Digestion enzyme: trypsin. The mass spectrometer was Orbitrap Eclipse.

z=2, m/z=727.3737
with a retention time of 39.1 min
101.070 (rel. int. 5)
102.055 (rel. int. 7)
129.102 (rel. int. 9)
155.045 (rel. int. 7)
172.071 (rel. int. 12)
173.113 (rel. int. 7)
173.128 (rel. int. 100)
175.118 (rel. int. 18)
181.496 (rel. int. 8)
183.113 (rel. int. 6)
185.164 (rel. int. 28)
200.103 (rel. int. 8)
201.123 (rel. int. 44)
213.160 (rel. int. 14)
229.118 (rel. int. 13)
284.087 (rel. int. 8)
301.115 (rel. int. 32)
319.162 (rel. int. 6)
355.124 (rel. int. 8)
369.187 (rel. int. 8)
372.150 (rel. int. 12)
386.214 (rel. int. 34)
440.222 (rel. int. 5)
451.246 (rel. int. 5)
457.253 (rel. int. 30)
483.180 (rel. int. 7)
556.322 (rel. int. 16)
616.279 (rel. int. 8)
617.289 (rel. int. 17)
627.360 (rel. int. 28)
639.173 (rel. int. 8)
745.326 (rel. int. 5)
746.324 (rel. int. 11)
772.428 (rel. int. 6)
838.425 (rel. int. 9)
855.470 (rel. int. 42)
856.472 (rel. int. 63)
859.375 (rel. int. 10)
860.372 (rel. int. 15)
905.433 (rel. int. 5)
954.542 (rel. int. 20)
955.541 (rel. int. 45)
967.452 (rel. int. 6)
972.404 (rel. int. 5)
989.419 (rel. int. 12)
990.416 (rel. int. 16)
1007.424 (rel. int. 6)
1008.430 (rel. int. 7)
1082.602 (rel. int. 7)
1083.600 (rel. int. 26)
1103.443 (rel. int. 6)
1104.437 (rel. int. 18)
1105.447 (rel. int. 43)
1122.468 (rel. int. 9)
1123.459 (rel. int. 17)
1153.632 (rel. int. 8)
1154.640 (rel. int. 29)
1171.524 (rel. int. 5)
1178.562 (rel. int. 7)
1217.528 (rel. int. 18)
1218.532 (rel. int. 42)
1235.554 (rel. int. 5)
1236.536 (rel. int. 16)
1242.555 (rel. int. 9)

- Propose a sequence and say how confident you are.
  NGEAQVEVAVAPGGR
How sure: high, 99%
Alternative assignments: none

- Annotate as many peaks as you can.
  y1+ 175.12 | y4+ 386.21 | y5+ 457.25 | y6+ 556.32 | y7+ 627.36 | y9+ 855.47 | y10+ 954.54 | y11+ 1082.60 | y12+ 1153.63 | b2+ 172.07 | b3+ 301.12 | b4+ 372.15 | y4-NH3+ 369.19 | y5-NH3+ 440.22 | b2-NH3+ 155.05 | b3-NH3+ 284.09 | b4-NH3+ 355.12 | b5-NH3+ 483.18 | immonium Q 101.07 | immonium E 102.06

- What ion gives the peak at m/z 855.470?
  m/z 855.470 is y9+: the last 9 residues (EVAVAPGGR), charge 1+.

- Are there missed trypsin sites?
  None were missed.

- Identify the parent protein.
  Protein ACTIVITY OF BC1 COMPLEX KINASE 8 (KIW84_071400, A0A9D4VIQ1, Pisum sativum), residues 141 to 155.

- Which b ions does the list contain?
  b2, b3 and b4.